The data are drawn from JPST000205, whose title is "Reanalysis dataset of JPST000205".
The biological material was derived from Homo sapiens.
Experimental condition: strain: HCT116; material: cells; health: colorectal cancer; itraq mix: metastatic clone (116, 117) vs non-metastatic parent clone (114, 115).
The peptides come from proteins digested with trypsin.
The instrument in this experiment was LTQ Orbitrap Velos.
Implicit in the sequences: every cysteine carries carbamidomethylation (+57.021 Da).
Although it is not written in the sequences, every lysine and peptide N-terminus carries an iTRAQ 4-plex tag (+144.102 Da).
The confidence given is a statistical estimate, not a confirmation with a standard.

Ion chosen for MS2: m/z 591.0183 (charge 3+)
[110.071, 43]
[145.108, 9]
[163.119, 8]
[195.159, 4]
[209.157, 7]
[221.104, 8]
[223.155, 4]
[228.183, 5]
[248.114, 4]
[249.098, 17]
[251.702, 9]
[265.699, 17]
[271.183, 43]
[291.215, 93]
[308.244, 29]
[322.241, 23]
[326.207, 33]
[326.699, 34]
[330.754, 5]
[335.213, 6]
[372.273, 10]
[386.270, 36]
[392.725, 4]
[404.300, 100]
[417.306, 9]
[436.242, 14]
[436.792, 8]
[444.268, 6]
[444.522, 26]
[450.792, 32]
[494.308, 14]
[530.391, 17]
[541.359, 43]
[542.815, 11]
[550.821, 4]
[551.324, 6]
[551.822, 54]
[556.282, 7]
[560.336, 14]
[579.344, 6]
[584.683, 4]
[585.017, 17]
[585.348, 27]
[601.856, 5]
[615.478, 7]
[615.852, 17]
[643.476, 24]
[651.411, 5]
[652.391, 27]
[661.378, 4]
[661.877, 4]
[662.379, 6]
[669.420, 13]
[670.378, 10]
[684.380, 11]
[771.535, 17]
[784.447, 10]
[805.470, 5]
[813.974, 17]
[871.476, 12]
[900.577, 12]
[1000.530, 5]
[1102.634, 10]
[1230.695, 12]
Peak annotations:
291.215,y(1) +K
404.300,y(2) +L
541.359,y(3) +H
271.183,y(3)++
669.420,y(4) +Q
335.213,y(4)++
784.447,y(5) +D
392.725,y(5)++
871.476,y(6) +S
436.242,y(6)++
417.306,b(1) +K
209.157,b(1)++
530.391,b(2) +L
265.699,b(2)++
643.476,b(3) +I
322.241,b(3)++
771.535,b(4) +Q
386.270,b(4)++
900.577,b(5) +E
450.792,b(5)++
494.308,b(6)++ +S
1102.634,b(7) +D
551.822,b(7)++
1230.695,b(8) +Q
615.852,b(8)++
684.380,b(9)++ +H
651.411,y(4)-H2O
652.391,y(4)-NH3
326.699,y(4)-NH3++
556.282,y(8)-NH3++
542.815,b(7)-H2O++
615.478,a(3)
585.017,prec-H2O+++
585.348,prec-NH3+++
110.071,immonium H
145.108,intact tag
Assignment: KLIQESDQHLK, 99%
Modifications: only the fixed ones; Formula: C70[13C]9H135N20[15N]3O22; Precursor error: -1.9 ppm; Intensity explained: 76%; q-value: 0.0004; Protein: Transcription elongation regulator 1 (TCERG1, O14776); Location: 1035-1045; Measured neutral mass: 1770.033 Da; Order not fixed by the main ion series: none